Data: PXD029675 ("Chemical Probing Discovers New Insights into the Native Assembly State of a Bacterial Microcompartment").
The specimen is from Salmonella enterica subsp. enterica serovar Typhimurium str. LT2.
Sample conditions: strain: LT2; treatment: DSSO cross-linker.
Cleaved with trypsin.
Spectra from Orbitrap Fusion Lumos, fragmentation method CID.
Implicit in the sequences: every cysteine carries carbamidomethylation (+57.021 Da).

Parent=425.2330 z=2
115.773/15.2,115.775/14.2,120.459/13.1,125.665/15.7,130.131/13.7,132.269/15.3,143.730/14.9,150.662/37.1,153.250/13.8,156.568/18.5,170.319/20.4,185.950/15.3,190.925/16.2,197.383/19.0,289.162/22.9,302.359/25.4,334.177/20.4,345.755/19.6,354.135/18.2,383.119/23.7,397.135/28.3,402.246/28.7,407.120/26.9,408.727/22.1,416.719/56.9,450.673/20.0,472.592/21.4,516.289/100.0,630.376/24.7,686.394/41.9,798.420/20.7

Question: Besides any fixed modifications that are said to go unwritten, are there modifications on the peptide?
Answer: No, none.

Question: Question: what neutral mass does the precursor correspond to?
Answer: 848.451 Da, obtained as 2 × (m/z − 1.00728).

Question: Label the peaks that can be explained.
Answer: y2 +NR 289.162 | y3 +L 402.246 | y4 +N 516.289 | y6 +GI 686.394 | b3 +YGI 334.177 | prec-NH3^2 416.719

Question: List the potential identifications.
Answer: YGINLNR
Confidence in the match: 95%

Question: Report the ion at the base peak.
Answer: At m/z 516.289: y4, corresponding to the last 4 residues (NLNR), charge 1+.

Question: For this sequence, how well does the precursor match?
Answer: Since the calculated m/z is 425.2325, the error works out to +1.2 ppm.